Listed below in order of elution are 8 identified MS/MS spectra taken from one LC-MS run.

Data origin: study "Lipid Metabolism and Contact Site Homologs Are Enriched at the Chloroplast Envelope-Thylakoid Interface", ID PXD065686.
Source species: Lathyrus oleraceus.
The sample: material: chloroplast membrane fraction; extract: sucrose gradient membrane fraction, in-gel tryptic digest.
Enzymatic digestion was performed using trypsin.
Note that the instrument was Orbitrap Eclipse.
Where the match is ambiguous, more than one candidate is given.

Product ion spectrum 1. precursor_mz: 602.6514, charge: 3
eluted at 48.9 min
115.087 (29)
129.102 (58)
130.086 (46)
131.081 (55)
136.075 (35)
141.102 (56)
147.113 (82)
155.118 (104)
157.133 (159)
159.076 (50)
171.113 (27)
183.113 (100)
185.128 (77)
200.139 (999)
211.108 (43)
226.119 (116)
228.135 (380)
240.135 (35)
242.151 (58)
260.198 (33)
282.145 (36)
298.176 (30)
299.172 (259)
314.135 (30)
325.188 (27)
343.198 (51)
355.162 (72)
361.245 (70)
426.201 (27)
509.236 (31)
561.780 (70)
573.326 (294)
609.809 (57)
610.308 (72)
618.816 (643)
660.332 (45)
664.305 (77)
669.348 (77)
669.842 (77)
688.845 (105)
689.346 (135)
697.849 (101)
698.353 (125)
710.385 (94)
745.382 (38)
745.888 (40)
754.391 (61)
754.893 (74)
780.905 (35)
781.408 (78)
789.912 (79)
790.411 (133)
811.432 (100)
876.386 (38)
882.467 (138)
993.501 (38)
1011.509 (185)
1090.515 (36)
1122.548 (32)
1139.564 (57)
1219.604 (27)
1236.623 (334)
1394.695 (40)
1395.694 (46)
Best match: NIAIGTPQEATHPDTLK (99%)
Chemical formula: C78H128N22O27
Calculated monoisotopic mass: 1804.9319 Da
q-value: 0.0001
Peak identities:
| m/z | ion |
|---|---|
| 129.102 | y1-18 |
| 130.086 | y1-17 |
| 131.081 | internal GT-28 |
| 147.113 | y1 |
| 157.133 | internal IA-28 |
| 159.076 | internal GT |
| 171.113 | internal IG |
| 185.128 | internal IA |
| 200.139 | a2 |
| 211.108 | b2-17 |
| 226.119 | internal PQ |
| 228.135 | b2 |
| 242.151 | internal AIG |
| 260.198 | y2 |
| 282.145 | b3-17 |
| 299.172 | b3 |
| 314.135 | internal PDT |
| 343.198 | internal AIGT |
| 355.162 | internal PQE |
| 361.245 | y3 |
| 426.201 | internal PQEA |
| 561.780 | y10-17(2+) |
| 573.326 | y5 |
| 609.809 | y11-18(2+) |
| 610.308 | y11-17(2+) |
| 618.816 | y11(2+) |
| 660.332 | y12-18(2+) |
| 664.305 | internal PQEATH |
| 688.845 | y13-18(2+) |
| 689.346 | y13-18(2+) isotope |
| 697.849 | y13(2+) |
| 698.353 | y13(2+) isotope |
| 710.385 | y6 |
| 745.382 | y14-18(2+) |
| 745.888 | y14-18(2+) isotope |
| 754.391 | y14(2+) |
| 754.893 | y14(2+) isotope |
| 780.905 | y15-18(2+) |
| 789.912 | y15(2+) |
| 790.411 | y15(2+) isotope |
| 811.432 | y7 |
| 882.467 | y8 |
| 993.501 | y9-18 |
| 1011.509 | y9 |
| 1122.548 | y10-17 |
| 1139.564 | y10 |
| 1219.604 | y11-17 |
| 1236.623 | y11 |
| 1394.695 | y13 |
| 1395.694 | y13 isotope |

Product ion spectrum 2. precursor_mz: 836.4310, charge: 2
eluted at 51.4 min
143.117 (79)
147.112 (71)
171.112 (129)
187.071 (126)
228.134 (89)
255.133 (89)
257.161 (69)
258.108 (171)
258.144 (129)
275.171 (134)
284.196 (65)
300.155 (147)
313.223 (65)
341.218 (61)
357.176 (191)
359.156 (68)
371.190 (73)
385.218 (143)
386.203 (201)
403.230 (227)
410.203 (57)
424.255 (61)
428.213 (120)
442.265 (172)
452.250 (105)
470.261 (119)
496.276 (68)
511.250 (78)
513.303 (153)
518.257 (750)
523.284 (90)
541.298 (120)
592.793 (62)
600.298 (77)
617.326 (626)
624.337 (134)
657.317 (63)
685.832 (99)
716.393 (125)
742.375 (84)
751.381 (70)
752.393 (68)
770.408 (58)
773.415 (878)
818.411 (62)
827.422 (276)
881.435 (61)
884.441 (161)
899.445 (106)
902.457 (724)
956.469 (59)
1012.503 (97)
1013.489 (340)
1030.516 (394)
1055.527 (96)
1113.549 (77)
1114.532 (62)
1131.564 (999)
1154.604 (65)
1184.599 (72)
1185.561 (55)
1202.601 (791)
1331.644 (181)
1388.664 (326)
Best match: LGLGEATQEGVVDQQK (99%)
Chemical formula: C70H118N20O27
Calculated monoisotopic mass: 1670.8475 Da
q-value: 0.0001
Peak identities:
| m/z | ion |
|---|---|
| 143.117 | a2 |
| 147.112 | y1 |
| 171.112 | b2 |
| 187.071 | internal GE |
| 228.134 | internal GLG |
| 257.161 | y2-18 |
| 258.108 | internal QE |
| 258.144 | y2-17 |
| 275.171 | y2 |
| 284.196 | b3 |
| 300.155 | internal LGE |
| 313.223 | a4 |
| 341.218 | b4 |
| 357.176 | internal GLGE |
| 359.156 | internal TQE |
| 371.190 | internal LGEA |
| 385.218 | y3-18 |
| 386.203 | y3-17 |
| 403.230 | y3 |
| 442.265 | a5 |
| 452.250 | b5-18 |
| 470.261 | b5 |
| 513.303 | a6 |
| 518.257 | y4 |
| 523.284 | b6-18 |
| 541.298 | b6 |
| 592.793 | y11-18(2+) |
| 600.298 | y5-17 |
| 617.326 | y5 |
| 624.337 | b7-18 |
| 657.317 | y12-18(2+) |
| 685.832 | y13-18(2+) |
| 716.393 | y6 |
| 742.375 | y14-18(2+) |
| 751.381 | y14(2+) |
| 752.393 | b8-18 |
| 770.408 | b8 |
| 773.415 | y7 |
| 827.422 | p-18(2+) |
| 881.435 | b9-18 |
| 884.441 | y8-18 |
| 899.445 | b9 |
| 902.457 | y8 |
| 956.469 | b10 |
| 1012.503 | y9-18 |
| 1013.489 | y9-17 |
| 1030.516 | y9 |
| 1055.527 | b11 |
| 1113.549 | y10-18 |
| 1114.532 | y10-17 |
| 1131.564 | y10 |
| 1154.604 | b12 |
| 1184.599 | y11-18 |
| 1202.601 | y11 |
| 1331.644 | y12 |
| 1388.664 | y13 |

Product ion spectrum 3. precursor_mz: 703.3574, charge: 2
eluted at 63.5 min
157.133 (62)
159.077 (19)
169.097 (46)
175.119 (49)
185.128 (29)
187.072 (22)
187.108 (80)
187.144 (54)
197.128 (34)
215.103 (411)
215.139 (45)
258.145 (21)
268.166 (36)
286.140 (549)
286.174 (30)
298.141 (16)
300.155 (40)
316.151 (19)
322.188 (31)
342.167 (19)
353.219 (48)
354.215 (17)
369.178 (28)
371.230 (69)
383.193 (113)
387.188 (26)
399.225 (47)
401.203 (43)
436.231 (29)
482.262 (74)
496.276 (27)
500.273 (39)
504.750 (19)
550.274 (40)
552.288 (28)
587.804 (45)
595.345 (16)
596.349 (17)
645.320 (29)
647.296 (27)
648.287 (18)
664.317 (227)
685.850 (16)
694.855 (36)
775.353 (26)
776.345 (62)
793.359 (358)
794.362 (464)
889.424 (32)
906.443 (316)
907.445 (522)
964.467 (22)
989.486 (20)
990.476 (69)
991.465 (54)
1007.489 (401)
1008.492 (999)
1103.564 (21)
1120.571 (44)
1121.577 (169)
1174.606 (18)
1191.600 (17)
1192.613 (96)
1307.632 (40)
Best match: VDALTLENNNFR (99%)
Chemical formula: C60H96N18O21
Calculated monoisotopic mass: 1404.6997 Da
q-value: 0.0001
Peak identities:
| m/z | ion |
|---|---|
| 157.133 | internal AL-28 |
| 159.077 | internal DA-28 |
| 175.119 | y1 |
| 185.128 | internal AL |
| 187.072 | internal DA |
| 187.108 | a2 |
| 187.144 | internal LT-28 |
| 197.128 | internal LT-18 |
| 215.103 | b2 |
| 215.139 | internal LT |
| 258.145 | a3 |
| 268.166 | internal ALT-18 |
| 286.140 | b3 |
| 286.174 | internal ALT |
| 300.155 | internal DAL |
| 322.188 | y2 |
| 371.230 | a4 |
| 399.225 | b4 |
| 401.203 | internal DALT |
| 436.231 | y3 |
| 482.262 | b5-18 |
| 500.273 | b5 |
| 550.274 | y4 |
| 595.345 | b6-18 |
| 647.296 | y5-17 |
| 664.317 | y5 |
| 775.353 | y6-18 |
| 793.359 | y6 |
| 889.424 | y7-17 |
| 906.443 | y7 |
| 989.486 | y8-18 |
| 1007.489 | y8 |
| 1120.571 | y9 |

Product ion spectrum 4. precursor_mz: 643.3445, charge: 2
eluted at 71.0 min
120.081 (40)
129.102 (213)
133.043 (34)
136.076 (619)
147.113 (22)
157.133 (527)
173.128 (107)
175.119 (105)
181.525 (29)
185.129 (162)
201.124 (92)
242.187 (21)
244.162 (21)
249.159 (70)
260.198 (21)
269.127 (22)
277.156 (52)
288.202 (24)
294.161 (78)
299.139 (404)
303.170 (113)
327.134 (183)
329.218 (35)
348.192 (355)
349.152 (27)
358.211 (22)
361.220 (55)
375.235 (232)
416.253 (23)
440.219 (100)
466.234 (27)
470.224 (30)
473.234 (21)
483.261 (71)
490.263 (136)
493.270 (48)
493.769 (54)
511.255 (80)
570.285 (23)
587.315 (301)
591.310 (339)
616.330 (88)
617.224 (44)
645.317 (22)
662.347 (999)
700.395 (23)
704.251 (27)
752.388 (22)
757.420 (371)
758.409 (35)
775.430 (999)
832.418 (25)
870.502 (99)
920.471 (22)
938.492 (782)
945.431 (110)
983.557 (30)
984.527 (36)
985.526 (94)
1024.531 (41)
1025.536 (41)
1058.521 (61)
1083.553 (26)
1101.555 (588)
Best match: AIYYLATDSLR (99%)
Chemical formula: C59H92N14O18
Calculated monoisotopic mass: 1284.6714 Da
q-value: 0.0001
Peak identities:
| m/z | ion |
|---|---|
| 136.076 | imm(Y) |
| 157.133 | a2 |
| 173.128 | internal SL-28 |
| 175.119 | y1 |
| 185.129 | b2 |
| 201.124 | internal SL |
| 249.159 | internal IY-28 |
| 277.156 | internal IY |
| 288.202 | y2 |
| 299.139 | internal YY-28 |
| 327.134 | internal YY |
| 348.192 | b3 |
| 358.211 | y3-17 |
| 375.235 | y3 |
| 440.219 | internal IYY |
| 473.234 | y4-17 |
| 483.261 | a4 |
| 490.263 | y4 |
| 511.255 | b4 |
| 591.310 | y5 |
| 645.317 | y6-17 |
| 662.347 | y6 |
| 757.420 | y7-18 |
| 758.409 | y7-17 |
| 775.430 | y7 |
| 938.492 | y8 |
| 1083.553 | y9-18 |
| 1101.555 | y9 |

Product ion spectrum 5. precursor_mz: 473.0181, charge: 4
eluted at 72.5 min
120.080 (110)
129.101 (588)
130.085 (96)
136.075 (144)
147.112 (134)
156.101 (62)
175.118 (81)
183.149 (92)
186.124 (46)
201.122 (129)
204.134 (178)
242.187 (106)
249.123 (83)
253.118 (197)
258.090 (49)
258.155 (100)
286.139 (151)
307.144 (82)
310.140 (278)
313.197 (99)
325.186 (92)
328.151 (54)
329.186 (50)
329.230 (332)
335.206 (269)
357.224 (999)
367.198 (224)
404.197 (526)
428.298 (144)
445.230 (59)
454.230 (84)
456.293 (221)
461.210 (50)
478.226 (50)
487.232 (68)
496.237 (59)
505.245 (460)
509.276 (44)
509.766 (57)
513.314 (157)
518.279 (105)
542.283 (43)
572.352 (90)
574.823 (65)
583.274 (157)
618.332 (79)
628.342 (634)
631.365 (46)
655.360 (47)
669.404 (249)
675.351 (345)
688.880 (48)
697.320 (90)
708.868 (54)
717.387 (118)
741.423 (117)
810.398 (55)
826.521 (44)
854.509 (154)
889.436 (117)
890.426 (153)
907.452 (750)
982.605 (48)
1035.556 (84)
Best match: RTVVGDLLKPLNSEYGK (99%)
Chemical formula: C84H141N23O26
Calculated monoisotopic mass: 1888.0418 Da
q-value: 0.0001
Peak identities:
| m/z | ion |
|---|---|
| 129.101 | y1-18 |
| 130.085 | y1-17 |
| 136.075 | imm(Y) |
| 147.112 | y1 |
| 186.124 | y2-18 |
| 201.122 | internal TV |
| 204.134 | y2 |
| 242.187 | internal LK |
| 258.155 | b2 |
| 286.139 | internal GDL |
| 325.186 | internal PLN |
| 329.230 | a3 |
| 357.224 | b3 |
| 367.198 | y3 |
| 428.298 | a4 |
| 445.230 | y8-18(2+) |
| 454.230 | y8(2+) |
| 456.293 | b4 |
| 478.226 | y4-18 |
| 496.237 | y4 |
| 509.276 | y9-18(2+) |
| 509.766 | y9-17(2+) |
| 513.314 | b5 |
| 518.279 | y9(2+) |
| 574.823 | y10(2+) |
| 583.274 | y5 |
| 628.342 | b6 |
| 631.365 | y11(2+) |
| 688.880 | y12(2+) |
| 697.320 | y6 |
| 708.868 | y13-17(2+) |
| 717.387 | y13(2+) |
| 741.423 | b7 |
| 810.398 | y7 |
| 854.509 | b8 |
| 889.436 | y8-18 |
| 890.426 | y8-17 |
| 907.452 | y8 |
| 982.605 | b9 |
| 1035.556 | y9 |

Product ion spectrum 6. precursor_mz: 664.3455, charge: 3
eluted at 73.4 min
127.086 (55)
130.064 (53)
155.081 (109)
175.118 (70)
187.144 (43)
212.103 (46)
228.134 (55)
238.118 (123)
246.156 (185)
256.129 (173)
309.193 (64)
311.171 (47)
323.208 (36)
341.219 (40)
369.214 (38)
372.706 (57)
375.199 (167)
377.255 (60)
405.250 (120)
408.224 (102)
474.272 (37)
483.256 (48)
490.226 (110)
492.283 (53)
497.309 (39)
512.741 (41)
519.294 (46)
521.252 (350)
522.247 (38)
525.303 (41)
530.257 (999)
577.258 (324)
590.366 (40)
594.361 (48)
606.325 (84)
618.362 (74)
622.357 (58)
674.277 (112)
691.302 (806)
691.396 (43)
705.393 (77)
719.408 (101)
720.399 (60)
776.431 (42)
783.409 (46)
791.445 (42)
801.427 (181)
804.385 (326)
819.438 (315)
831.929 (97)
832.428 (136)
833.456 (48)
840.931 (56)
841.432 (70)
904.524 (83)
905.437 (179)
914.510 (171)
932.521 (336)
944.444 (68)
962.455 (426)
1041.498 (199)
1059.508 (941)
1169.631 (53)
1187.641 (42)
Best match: VGGPPPLSGGLPGTLNSDEAR (99%)
Chemical formula: C85H139N25O30
Calculated monoisotopic mass: 1990.0120 Da
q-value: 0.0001
Peak identities:
| m/z | ion |
|---|---|
| 127.086 | internal GP-28 |
| 155.081 | internal GP |
| 175.118 | y1 |
| 212.103 | internal GGP |
| 228.134 | internal LN |
| 238.118 | internal PGT-18 |
| 246.156 | y2 |
| 256.129 | internal PGT |
| 311.171 | b4 |
| 369.214 | internal LPGT |
| 375.199 | y3 |
| 405.250 | internal PPPL |
| 408.224 | b5 |
| 483.256 | internal PGTLN |
| 490.226 | y4 |
| 492.283 | internal PPPLS |
| 521.252 | y10-18(2+) |
| 525.303 | internal PLSGGL |
| 530.257 | y10(2+) |
| 577.258 | y5 |
| 590.366 | a7 |
| 618.362 | b7 |
| 674.277 | y6-17 |
| 691.302 | y6 |
| 705.393 | b8 |
| 791.445 | a10 |
| 801.427 | b10-18 |
| 804.385 | y7 |
| 819.438 | b10 |
| 831.929 | y17-18(2+) |
| 832.428 | y17-18(2+) isotope |
| 840.931 | y17(2+) |
| 841.432 | y17(2+) isotope |
| 904.524 | a11 |
| 905.437 | y8 |
| 914.510 | b11-18 |
| 932.521 | b11 |
| 944.444 | y9-18 |
| 962.455 | y9 |
| 1041.498 | y10-18 |
| 1059.508 | y10 |
| 1169.631 | b14-18 |
| 1187.641 | b14 |

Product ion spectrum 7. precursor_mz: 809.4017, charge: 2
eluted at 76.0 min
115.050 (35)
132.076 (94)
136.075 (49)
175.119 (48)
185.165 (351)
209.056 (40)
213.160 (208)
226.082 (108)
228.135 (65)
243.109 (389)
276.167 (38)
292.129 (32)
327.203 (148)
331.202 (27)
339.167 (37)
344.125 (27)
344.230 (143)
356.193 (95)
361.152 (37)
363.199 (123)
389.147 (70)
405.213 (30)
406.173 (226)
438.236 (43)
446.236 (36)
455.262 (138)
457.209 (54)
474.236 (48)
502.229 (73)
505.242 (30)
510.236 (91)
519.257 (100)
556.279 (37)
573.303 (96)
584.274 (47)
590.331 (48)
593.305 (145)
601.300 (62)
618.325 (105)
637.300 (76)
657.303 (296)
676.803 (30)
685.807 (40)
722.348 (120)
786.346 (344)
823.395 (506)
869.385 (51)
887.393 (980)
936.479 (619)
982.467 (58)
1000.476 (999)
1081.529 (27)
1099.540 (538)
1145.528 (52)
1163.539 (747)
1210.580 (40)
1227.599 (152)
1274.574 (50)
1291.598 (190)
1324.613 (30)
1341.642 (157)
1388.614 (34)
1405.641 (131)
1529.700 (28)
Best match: VLNQYLTEFM(ox)STR (99%)
Chemical formula: C71H112N18O23S
Calculated monoisotopic mass: 1616.7868 Da
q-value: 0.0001
Peak identities:
| m/z | ion |
|---|---|
| 136.075 | imm(Y) |
| 175.119 | y1 |
| 185.165 | a2 |
| 213.160 | b2 |
| 228.135 | internal LN |
| 243.109 | internal NQ |
| 276.167 | y2 |
| 292.129 | internal QY |
| 327.203 | b3 |
| 356.193 | internal LNQ |
| 363.199 | y3 |
| 405.213 | internal QYL |
| 406.173 | internal NQY |
| 438.236 | b4-17 |
| 446.236 | y4-64 |
| 455.262 | b4 |
| 510.236 | y4 |
| 519.257 | internal LNQY |
| 590.331 | a5 |
| 593.305 | y5-64 |
| 601.300 | b5-17 |
| 618.325 | b5 |
| 637.300 | y10-18(2+) |
| 657.303 | y5 |
| 722.348 | y6-64 |
| 786.346 | y6 |
| 823.395 | y7-64 |
| 869.385 | y7-18 |
| 887.393 | y7 |
| 936.479 | y8-64 |
| 982.467 | y8-18 |
| 1000.476 | y8 |
| 1099.540 | y9-64 |
| 1145.528 | y9-18 |
| 1163.539 | y9 |
| 1227.599 | y10-64 |
| 1274.574 | y10-17 |
| 1291.598 | y10 |
| 1324.613 | b11-18 |
| 1341.642 | y11-64 |
| 1388.614 | y11-17 |
| 1405.641 | y11 |

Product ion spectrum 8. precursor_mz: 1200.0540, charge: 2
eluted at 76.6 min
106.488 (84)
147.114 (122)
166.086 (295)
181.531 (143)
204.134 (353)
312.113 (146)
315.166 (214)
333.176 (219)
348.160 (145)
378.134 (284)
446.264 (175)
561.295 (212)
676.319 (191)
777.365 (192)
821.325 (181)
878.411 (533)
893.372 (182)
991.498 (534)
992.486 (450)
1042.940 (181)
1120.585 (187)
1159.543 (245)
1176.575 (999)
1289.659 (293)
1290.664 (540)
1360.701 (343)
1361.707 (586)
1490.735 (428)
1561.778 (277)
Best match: VM(ox)TM(ox)ESQAEALGQLTTDDLEGK (99%)
Chemical formula: C97H163N25O41S2
Calculated monoisotopic mass: 2398.0880 Da
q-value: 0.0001
Peak identities:
| m/z | ion |
|---|---|
| 147.114 | y1 |
| 204.134 | y2 |
| 315.166 | y3-18 |
| 333.176 | y3 |
| 348.160 | b3 |
| 378.134 | internal TM(ox)E |
| 446.264 | y4 |
| 561.295 | y5 |
| 676.319 | y6 |
| 777.365 | y7 |
| 821.325 | b7-18 |
| 878.411 | y8 |
| 991.498 | y9 |
| 1159.543 | y11-17 |
| 1176.575 | y11 |
| 1289.659 | y12 |
| 1360.701 | y13 |